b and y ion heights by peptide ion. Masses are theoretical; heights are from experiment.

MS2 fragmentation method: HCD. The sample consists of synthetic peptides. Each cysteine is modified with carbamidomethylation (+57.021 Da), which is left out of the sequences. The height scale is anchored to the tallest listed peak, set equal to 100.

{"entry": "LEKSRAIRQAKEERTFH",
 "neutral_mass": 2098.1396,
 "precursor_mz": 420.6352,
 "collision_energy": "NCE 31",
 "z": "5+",
 "mz": [156.077, 243.134, 280.651, 303.145, 318.866, 345.172, 409.693, 427.930, 470.944, 472.257, 473.741, 495.936, 509.259, 513.958, 547.969, 560.294, 573.289, 576.980, 619.678, 689.337, 743.400, 818.379],
 "height": [88, 9, 11, 4, 1, 100, 3, 2, 6, 2, 5, 6, 3, 2, 4, 2, 2, 5, 2, 2, 1, 2],
 "ann": ["y1", "b2", "y4²⁺", "y2", "b8³⁺", "y5²⁺", "y6²⁺", "b11³⁺", "b12³⁺", "y11³⁺", "y7²⁺", "y12³⁺", "y8²⁺", "b13³⁺", "y13³⁺", "y4", "y9²⁺", "y14³⁺", "y15³⁺", "y5", "y12²⁺", "y6"]}

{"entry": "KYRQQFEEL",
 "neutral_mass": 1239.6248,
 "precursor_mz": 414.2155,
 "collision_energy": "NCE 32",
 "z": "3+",
 "mz": [132.102, 288.666, 352.696, 426.230, 490.751, 537.255, 555.272, 704.384, 851.452, 980.495],
 "height": [100, 19, 35, 48, 37, 5, 22, 25, 9, 18],
 "ann": ["y1", "b4²⁺", "b5²⁺", "b6²⁺", "b7²⁺", "y4", "b8²⁺", "b5", "b6", "b7"]}

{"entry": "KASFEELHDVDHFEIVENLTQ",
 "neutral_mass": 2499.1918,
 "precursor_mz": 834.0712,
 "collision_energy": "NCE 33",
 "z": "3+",
 "mz": [147.076, 200.139, 248.124, 287.171, 361.208, 471.738, 563.282, 604.294, 636.299, 692.325, 704.828, 778.362, 805.409, 842.884, 899.426, 942.468, 948.960, 1013.481, 1057.495, 1070.503, 1156.563],
 "height": [100, 7, 57, 2, 2, 3, 5, 2, 4, 4, 14, 12, 5, 51, 33, 5, 14, 14, 4, 16, 4],
 "ann": ["y1", "b2", "y2", "b3", "y3", "b8²⁺", "b5", "y5", "b11²⁺", "b6", "b12²⁺", "b13²⁺", "b7", "b14²⁺", "b15²⁺", "b8", "b16²⁺", "b17²⁺", "b9", "b18²⁺", "b10"]}

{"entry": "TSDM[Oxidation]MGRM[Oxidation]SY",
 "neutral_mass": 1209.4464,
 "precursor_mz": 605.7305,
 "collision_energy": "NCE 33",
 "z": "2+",
 "mz": [182.081, 189.087, 269.113, 304.114, 380.659, 451.149, 454.177, 471.678, 511.691, 515.194, 555.207, 572.250, 629.271, 760.312, 907.347, 1022.374, 1109.406],
 "height": [100, 11, 63, 10, 1, 4, 5, 1, 1, 1, 1, 3, 23, 20, 9, 8, 3],
 "ann": ["y1", "b2", "y2", "b3", "y6²⁺", "b4", "y7²⁺", "b8²⁺", "y8²⁺", "b9²⁺", "y9²⁺", "y4", "y5", "y6", "y7", "y8", "y9"]}

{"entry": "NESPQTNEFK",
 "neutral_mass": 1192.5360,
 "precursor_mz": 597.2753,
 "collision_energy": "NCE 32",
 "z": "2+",
 "mz": [147.113, 244.093, 294.181, 331.125, 383.690, 423.224, 432.217, 475.733, 537.267, 638.314, 657.284, 766.373, 863.426, 950.458, 1079.500],
 "height": [8, 81, 16, 20, 1, 6, 43, 8, 12, 29, 7, 14, 100, 64, 2],
 "ann": ["y1", "b2", "y2", "b3", "y6²⁺", "y3", "y7²⁺", "y8²⁺", "y4", "y5", "b6", "y6", "y7", "y8", "y9"]}

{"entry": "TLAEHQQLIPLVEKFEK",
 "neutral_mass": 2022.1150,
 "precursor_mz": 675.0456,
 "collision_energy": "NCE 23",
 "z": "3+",
 "mz": [147.113, 215.139, 286.176, 404.701, 461.243, 495.287, 517.785, 551.829, 566.311, 680.361, 779.430, 804.959, 808.395, 869.480, 892.514, 904.999, 921.479, 939.012, 989.567, 1034.563, 1102.651],
 "height": [4, 10, 1, 9, 48, 91, 28, 2, 5, 3, 8, 5, 9, 5, 6, 22, 47, 3, 100, 39, 2],
 "ann": ["y1", "b2", "b3", "b7²⁺", "b8²⁺", "y8²⁺", "b9²⁺", "y9²⁺", "b10²⁺", "y5", "y6", "y13²⁺", "b7", "y14²⁺", "y7", "y15²⁺", "b8", "b16²⁺", "y8", "b9", "y9"]}

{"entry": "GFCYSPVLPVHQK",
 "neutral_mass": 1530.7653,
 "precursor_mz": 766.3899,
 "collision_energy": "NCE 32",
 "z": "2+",
 "mz": [147.113, 205.097, 275.171, 365.128, 412.230, 459.282, 502.798, 511.299, 528.191, 608.352, 615.223, 664.345, 721.436, 737.879, 811.344, 820.504, 917.557, 1004.589, 1167.652, 1327.683],
 "height": [6, 10, 6, 50, 28, 5, 2, 2, 1, 89, 8, 4, 28, 5, 1, 6, 100, 55, 25, 2],
 "ann": ["y1", "b2", "y2", "b3", "y3", "y8²⁺", "y9²⁺", "y4", "b4", "y5", "b5", "y11²⁺", "y6", "y12²⁺", "b7", "y7", "y8", "y9", "y10", "y11"]}

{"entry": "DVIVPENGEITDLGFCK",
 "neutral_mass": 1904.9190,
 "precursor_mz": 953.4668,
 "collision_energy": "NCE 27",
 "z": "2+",
 "mz": [147.113, 215.103, 307.143, 328.187, 427.255, 454.212, 511.233, 524.308, 624.317, 627.295, 739.344, 740.343, 789.877, 840.392, 846.419, 953.476, 1082.519, 1139.540, 1253.583, 1382.626, 1479.678, 1578.747],
 "height": [1, 28, 3, 100, 25, 1, 6, 1, 6, 1, 4, 93, 23, 7, 1, 24, 2, 5, 6, 3, 79, 4],
 "ann": ["y1", "b2", "y2", "b3", "b4", "y3", "y4", "b5", "y5", "y11²⁺", "y6", "y13²⁺", "y14²⁺", "y7", "y15²⁺", "y8", "y9", "y10", "y11", "y12", "y13", "y14"]}

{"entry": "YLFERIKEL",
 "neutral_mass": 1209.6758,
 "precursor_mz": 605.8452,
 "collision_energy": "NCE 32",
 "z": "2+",
 "mz": [132.102, 277.155, 389.239, 467.771, 524.313, 540.298, 658.425, 709.367, 787.467, 822.451, 934.536, 950.546, 1047.620],
 "height": [5, 19, 3, 8, 8, 17, 9, 6, 20, 6, 100, 21, 23],
 "ann": ["y1", "b2", "y3", "y7²⁺", "y8²⁺", "b8²⁺", "y5", "b5", "y6", "b6", "y7", "b7", "y8"]}

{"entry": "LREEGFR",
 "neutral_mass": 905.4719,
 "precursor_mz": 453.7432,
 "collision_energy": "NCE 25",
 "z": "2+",
 "mz": [175.119, 270.192, 379.209, 397.201, 399.235, 508.251, 528.278, 585.299, 637.294, 732.367],
 "height": [88, 28, 68, 29, 9, 26, 58, 31, 78, 100],
 "ann": ["y1", "b2", "y3", "y6²⁺", "b3", "y4", "b4", "b5", "y5", "b6"]}